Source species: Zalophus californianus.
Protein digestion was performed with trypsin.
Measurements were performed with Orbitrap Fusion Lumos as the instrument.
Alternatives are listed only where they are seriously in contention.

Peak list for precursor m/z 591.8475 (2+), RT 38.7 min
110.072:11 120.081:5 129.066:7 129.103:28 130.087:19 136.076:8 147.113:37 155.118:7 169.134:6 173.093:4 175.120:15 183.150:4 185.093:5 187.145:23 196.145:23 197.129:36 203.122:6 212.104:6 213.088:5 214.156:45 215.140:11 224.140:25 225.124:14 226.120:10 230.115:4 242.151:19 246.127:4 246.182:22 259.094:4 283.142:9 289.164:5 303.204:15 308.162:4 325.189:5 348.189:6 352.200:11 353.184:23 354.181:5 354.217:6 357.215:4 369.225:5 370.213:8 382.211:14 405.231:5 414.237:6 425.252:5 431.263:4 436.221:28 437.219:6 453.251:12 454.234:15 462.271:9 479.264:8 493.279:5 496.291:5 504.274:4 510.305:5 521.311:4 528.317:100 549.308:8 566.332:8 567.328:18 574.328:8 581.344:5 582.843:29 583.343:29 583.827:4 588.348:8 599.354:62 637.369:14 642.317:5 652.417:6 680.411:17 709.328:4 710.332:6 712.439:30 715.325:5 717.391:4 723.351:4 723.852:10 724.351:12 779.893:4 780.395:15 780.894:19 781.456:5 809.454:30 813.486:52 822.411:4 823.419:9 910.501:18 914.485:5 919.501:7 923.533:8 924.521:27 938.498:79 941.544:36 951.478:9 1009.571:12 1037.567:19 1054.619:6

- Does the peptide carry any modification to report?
  No, there is none to report.

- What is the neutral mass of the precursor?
  Multiplying (m/z − 1.00728) by 2 gives a neutral mass of 1181.680 Da.

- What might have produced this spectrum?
  #1 QLQTLAPQGVK - almost certain

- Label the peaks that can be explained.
  129.103 = y1-H2O; 130.087 = y1-NH3; 147.113 = y1; 187.145 = int(TL-CO); 197.129 = int(TL-H2O); 212.104 = int(QT-H2O); 214.156 = a2; 215.140 = int(TL); 224.140 = b2-H2O; 225.124 = b2-NH3; 226.120 = int(PQ); 230.115 = int(QT); 242.151 = b2; 246.182 = y2; 283.142 = int(PQG); 303.204 = y3; 352.200 = b3-H2O; 353.184 = b3-NH3; 354.181 = int(APQG); 370.213 = b3; 382.211 = int(PQGV); 414.237 = y4-NH3; 431.263 = y4; 453.251 = b4-H2O; 454.234 = b4-NH3; 462.271 = y9-H2O++; 528.317 = y5; 566.332 = b5-H2O; 582.843 = precursor-H2O++; 583.343 = precursor-H2O++ 13C; 599.354 = y6; 637.369 = b6-H2O; 712.439 = y7; 813.486 = y8; 919.501 = b9-H2O; 923.533 = y9-H2O; 924.521 = y9-NH3; 941.544 = y9
Probably co-isolated: RLPEAIEEVK, charge 2, m/z 592.34; its peaks: 496.291 = b4; 567.328 = b5; 680.411 = b6; 809.454 = b7; 914.485 = y8; 938.498 = b8; 1037.567 = b9